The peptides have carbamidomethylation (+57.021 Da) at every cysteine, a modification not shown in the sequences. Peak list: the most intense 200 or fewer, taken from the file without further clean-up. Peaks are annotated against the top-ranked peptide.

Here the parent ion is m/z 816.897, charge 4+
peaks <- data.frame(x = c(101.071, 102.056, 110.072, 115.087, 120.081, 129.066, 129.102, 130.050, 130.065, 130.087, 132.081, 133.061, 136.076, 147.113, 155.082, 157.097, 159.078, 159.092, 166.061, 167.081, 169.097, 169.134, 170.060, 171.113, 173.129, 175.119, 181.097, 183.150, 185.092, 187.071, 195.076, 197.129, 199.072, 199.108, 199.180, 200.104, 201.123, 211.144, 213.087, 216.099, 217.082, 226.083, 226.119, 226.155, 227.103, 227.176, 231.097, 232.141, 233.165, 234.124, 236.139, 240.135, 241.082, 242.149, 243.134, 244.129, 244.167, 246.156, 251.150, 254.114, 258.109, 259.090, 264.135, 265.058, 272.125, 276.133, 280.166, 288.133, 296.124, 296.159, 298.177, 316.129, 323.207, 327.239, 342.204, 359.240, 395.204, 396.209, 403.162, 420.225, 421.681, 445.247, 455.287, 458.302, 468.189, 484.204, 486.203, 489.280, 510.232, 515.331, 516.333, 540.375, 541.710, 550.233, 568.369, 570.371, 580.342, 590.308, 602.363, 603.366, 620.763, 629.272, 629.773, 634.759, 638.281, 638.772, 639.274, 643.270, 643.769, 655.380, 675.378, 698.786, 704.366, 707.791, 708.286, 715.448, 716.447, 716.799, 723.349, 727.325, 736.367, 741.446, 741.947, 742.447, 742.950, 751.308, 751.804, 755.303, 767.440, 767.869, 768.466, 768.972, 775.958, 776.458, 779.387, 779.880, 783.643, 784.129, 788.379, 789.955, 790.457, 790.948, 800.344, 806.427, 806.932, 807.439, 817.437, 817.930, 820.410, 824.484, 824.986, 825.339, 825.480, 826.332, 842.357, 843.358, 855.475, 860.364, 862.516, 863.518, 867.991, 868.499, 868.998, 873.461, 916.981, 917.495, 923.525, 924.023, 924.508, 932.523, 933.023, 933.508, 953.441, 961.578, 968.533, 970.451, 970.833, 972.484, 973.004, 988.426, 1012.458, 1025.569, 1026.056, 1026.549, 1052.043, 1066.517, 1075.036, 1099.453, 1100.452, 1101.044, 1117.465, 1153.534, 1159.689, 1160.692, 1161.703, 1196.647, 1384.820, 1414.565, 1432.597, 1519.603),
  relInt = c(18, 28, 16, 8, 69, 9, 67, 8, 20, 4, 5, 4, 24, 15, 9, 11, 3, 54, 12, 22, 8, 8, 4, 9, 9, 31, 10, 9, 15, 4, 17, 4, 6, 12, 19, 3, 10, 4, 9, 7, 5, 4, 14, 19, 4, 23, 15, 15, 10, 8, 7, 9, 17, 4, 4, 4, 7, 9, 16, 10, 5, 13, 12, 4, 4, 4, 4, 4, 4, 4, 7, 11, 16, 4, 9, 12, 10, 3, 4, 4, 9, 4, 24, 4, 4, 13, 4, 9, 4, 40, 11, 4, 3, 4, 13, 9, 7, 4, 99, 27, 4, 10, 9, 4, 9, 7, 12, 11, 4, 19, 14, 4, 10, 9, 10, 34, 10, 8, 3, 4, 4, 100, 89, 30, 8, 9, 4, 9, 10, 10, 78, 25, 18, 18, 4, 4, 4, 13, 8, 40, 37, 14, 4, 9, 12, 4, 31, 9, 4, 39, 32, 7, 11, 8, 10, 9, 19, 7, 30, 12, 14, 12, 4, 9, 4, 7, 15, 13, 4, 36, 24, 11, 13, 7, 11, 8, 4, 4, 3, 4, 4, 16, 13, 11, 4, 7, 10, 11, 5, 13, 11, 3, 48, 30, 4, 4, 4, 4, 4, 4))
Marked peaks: 175.119 = y1 +R, 246.156 = y2 +A, 359.240 = y3 +I, 515.331 = y5 +GV, 602.363 = y6 +S, 715.448 = y7 +I, 862.516 = y8 +F, 961.578 = y9 +V, 1159.689 = y11 +PT, 580.342 = y11²⁺, 741.446 = y14²⁺ +PPK, 916.981 = y17²⁺ +SPS(ph), 259.090 = b2 +EE, 860.364 = b7, 988.426 = b8 +Q, 1117.465 = b9 +E, 1432.597 = b11 +WE, 716.799 = b11²⁺, 775.958 = y15-H3PO4²⁺, 824.484 = y16-H3PO4²⁺, 932.523 = y18-H3PO4²⁺, 973.004 = y18-NH3²⁺, 1025.569 = y19-H3PO4²⁺, 241.082 = b2-H2O, 185.092 = b3-H2O²⁺, 484.204 = b4-H2O, 727.325 = b6-H2O, 842.357 = b7-H2O, 421.681 = b7-H2O²⁺, 486.203 = b8-NH3²⁺, 1099.453 = b9-H2O, 550.233 = b9-H2O²⁺, 643.270 = b10-H2O²⁺, 1414.565 = b11-H2O, 707.791 = b11-H2O²⁺, 708.286 = b11-NH3²⁺, 751.308 = b12-H2O²⁺, 102.056 = a1, 231.097 = a2, 129.102 = internal GV-CO, 157.097 = internal GV, 171.113 = internal PT-CO, 173.129 = internal TV-CO, 181.097 = internal PT-H2O, 199.072 = internal ES-H2O, 199.108 = internal PT, 201.123 = internal TV, 217.082 = internal ES, 226.155 = internal PK, 244.129 = internal KD, 258.109 = internal QE, 265.058 = internal PS(ph), 280.166 = internal PTV-H2O, 288.133 = internal EW-CO, 298.177 = internal PTV, 316.129 = internal EW, 323.207 = internal PPK, 403.162 = internal WES, 445.247 = internal PTVF, 101.071 = imm Q, 120.081 = imm F, 159.092 = imm W, 516.333 = y5 isotope, 603.366 = y6 isotope, 643.769 = b10-H2O²⁺ isotope, 716.447 = y7 isotope, 741.947 = y14²⁺ isotope, 742.447 = y14²⁺ 2nd isotope, 742.950 = y14²⁺ 3rd isotope, 751.804 = b12-H2O²⁺ isotope, 776.458 = y15-H3PO4²⁺ isotope, 824.986 = y16-H3PO4²⁺ isotope, 843.358 = b7-H2O isotope, 863.518 = y8 isotope, 933.023 = y18-H3PO4²⁺ isotope, 1100.452 = b9-H2O isotope, 1160.692 = y11 isotope, 1161.703 = y11 2nd isotope
Sequence: EEKDKDDQEWESPS(ph)PPKPTVFISGVIAR
Estimated probability: 0.98
Modifications: phosphorylation on S14 | Intensity explained: 54% | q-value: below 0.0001 | Neutral mass: 3263.559 Da | Residues whose order the peaks leave open: K3-D7, W10-E11, S12-S14, P15-K17, P18-T19, G24-V25

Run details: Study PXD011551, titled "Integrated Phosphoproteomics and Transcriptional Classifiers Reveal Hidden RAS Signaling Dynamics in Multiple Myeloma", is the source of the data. The sample was sourced from Homo sapiens. The sample: health: multiple myeloma; strain: MM.1S; extract: phosphopeptide enrichment (Fe3+-IMAC). Proteins were proteolysed with trypsin. Instrument: Q Exactive Plus; fragmentation: HCD.